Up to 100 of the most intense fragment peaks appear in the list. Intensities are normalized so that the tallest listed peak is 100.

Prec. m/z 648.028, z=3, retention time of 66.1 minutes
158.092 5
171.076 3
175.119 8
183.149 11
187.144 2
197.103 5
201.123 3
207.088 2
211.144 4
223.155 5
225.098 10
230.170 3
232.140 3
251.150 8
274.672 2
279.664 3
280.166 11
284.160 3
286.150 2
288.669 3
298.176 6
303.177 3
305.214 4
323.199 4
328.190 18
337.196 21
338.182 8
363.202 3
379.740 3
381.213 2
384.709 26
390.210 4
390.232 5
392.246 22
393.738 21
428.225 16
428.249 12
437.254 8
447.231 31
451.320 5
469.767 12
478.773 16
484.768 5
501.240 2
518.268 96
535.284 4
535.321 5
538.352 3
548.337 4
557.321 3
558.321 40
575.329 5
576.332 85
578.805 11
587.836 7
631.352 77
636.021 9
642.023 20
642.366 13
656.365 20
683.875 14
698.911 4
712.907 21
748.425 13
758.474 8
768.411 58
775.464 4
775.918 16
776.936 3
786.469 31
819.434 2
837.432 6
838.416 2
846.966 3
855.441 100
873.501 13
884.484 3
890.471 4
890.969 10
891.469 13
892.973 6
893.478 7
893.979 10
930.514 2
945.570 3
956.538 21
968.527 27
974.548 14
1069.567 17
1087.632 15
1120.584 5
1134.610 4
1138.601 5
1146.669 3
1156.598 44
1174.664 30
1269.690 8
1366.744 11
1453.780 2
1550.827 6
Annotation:
ion	m/z
y1	175.119
y2	232.140
y3	303.177
y4	390.210
y5	447.231
y6	518.268
y7	631.352
y8	768.411
y8++	384.709
y9	855.441
y9++	428.225
y10	968.527
y10++	484.768
y11	1069.567
y12	1156.598
y12++	578.805
y13	1269.690
y14	1366.744
y14++	683.875
y15	1453.780
y16	1550.827
y16++	775.918
b1	392.246
b3	576.332
b5	786.469
b6	873.501
b7	974.548
b8	1087.632
b9	1174.664
b10++	656.365
b11++	712.907
b12++	748.425
b13++	776.936
b16++	884.484
y1-NH3	158.092
y3-NH3	286.150
y6-NH3	501.240
y9-H2O	837.432
y9-NH3	838.416
y12-H2O	1138.601
b3-H2O	558.321
b7-H2O	956.538
b15-H2O++	846.966
a3	548.337
a5	758.474
a9	1146.669
p-H2O+++	642.023
internal PI-CO	183.149
internal SH-CO	197.103
internal IS	201.123
internal SH-H2O	207.088
internal PI	211.144
internal HL-CO	223.155
internal SH	225.098
internal HL	251.150
internal SPI-H2O	280.166
internal SPI	298.176
internal LSH	338.182
tag ion	305.214
Candidate peptides: {"[TMTpro]-SPSPISTLSHLAGSAGR": 0.99}
Mods: a TMTpro tag on the N-terminus; Chemical formula: C77[13C]7H141N23[15N]2O27; Calculated monoisotopic mass: 1941.0604 Da; Explained intensity: 79%; Cleavages seen: 16 of 16; From protein: Metabotropic glutamate receptor 5 (Grm5, Q3UVX5); Protein positions: 1014-1030; Precursor neutral mass: 1941.062 Da; Order taken from the database: none

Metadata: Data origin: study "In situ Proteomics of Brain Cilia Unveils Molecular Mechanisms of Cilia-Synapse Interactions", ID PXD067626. The analysed material came from Mus musculus. Recorded for this sample: extract: streptavidin-enriched biotinylated proteins; fraction: fraction 11. Protease used: trypsin. Fragmentation method: HCD.